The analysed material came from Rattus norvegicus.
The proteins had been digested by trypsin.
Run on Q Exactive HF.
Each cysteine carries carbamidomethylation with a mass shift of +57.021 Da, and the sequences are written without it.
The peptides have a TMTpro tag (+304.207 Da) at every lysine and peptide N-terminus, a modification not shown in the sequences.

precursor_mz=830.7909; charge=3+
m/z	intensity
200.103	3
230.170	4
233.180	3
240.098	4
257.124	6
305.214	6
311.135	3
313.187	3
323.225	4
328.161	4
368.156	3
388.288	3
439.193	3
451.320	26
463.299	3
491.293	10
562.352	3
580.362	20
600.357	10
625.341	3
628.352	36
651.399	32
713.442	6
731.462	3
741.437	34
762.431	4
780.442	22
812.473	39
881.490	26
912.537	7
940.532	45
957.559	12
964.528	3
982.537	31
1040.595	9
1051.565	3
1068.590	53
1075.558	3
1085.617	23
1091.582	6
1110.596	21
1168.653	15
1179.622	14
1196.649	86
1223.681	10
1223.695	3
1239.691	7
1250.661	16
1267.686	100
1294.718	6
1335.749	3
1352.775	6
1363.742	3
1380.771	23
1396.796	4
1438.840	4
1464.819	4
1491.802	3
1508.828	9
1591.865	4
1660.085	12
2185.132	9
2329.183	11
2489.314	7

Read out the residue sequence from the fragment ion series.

The precursor appears at m/z 830.7909 with charge 3+; its neutral mass is 2489.351 Da.

y ladder from the C-terminus, baseline water + proton = 19.018:
y1 451.320: +432.302 = K(+304.21)
y2 580.362: +129.042 = E
y3 651.399: +71.037 = A
y4 780.442: +129.043 = E
y5 881.490: +101.048 = T
y6 982.537: +101.047 = T
y7 1110.596: +128.059 = Q
y8 1223.681: +113.085 = L/I
y9 1294.718: +71.037 = A
Mass difference, last y ion to MH+: 1195.64 = an unresolved gap

Here is the b series, read from the N-terminus and starting from a proton (1.007):
b1 491.293: +490.286 = W with the terminal +304.21
b2 628.352: +137.059 = H
b3 741.437: +113.085 = L/I
b4 812.473: +71.036 = A
b5 940.532: +128.059 = Q
b6 1068.590: +128.058 = Q
b7 1196.649: +128.059 = Q
b8 1267.686: +71.037 = A
b9 1380.771: +113.085 = L/I
b10 1508.828: +128.057 = Q

matched_peptide = WHLAQQQAIQTTEAEK; calculated_mass = 2489.352 Da. Note that the steps do not separate L from I.

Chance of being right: 0.99
Peak labels:
int AQ 200.103
int QQ 257.124
tag ion 305.214
int LAQ 313.187
int AQQ 328.161
y1 451.320
a1 463.299
b1 491.293
y2-H2O 562.352
y2 580.362
a2 600.357
b8-H2O++ 625.341
b2 628.352
y3 651.399
a3 713.442
b3 741.437
y4-H2O 762.431
y4 780.442
b4 812.473
y5 881.490
a5 912.537
b5 940.532
y6-H2O 964.528
y6 982.537
a6 1040.595
b6-NH3 1051.565
b6 1068.590
y7 1110.596
a7 1168.653
b7-NH3 1179.622
b7 1196.649
y8 1223.681
a8 1239.691
b8-NH3 1250.661
b8 1267.686
y9 1294.718
a9 1352.775
b9-NH3 1363.742
b9 1380.771
b10-NH3 1491.802
b10 1508.828
b11-H2O 1591.865